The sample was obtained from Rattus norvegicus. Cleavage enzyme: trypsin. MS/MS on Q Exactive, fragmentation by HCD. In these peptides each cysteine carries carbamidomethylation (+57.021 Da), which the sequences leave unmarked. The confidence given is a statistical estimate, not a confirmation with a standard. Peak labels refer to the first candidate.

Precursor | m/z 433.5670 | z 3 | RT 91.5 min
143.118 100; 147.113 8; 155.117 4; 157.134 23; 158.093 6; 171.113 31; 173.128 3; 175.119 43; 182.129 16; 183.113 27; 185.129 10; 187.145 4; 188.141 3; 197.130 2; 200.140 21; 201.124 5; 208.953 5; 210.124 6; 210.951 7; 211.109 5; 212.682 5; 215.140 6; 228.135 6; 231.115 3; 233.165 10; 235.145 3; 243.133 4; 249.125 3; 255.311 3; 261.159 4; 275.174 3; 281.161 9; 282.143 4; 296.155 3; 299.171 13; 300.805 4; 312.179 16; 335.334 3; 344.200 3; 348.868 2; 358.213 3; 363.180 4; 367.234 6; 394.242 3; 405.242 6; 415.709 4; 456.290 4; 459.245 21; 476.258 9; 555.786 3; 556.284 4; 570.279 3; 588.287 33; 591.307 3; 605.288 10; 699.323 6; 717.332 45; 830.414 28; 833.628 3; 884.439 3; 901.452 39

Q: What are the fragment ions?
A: 143.118: a2+ | 717.332: y5+ | 175.119: y1+ | 901.452: y7+ | 588.287: y4+ | 171.113: b2+ | 830.414: y6+ | 157.134: internal AL-CO | 200.140: internal QV-CO | 459.245: y3+ | 312.179: y2+ | 299.171: b3+ | 185.129: internal AL | 281.161: b3-H2O+ | 228.135: internal QV | 158.093: y1-NH3+ | 699.323: y5-H2O+ | 215.140: internal LE-CO | 415.709: y6++ | 243.133: internal LE | 282.143: b3-NH3+ | 556.284: y9-NH3++ | 570.279: y4-H2O+ | 555.786: y9-H2O++

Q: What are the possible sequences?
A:
1. GLQVALEEFHR	0.99

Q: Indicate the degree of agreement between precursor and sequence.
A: The error is +1.0 ppm, given a calculated m/z of 433.5666.

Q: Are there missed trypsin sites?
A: Missed cleavages: none.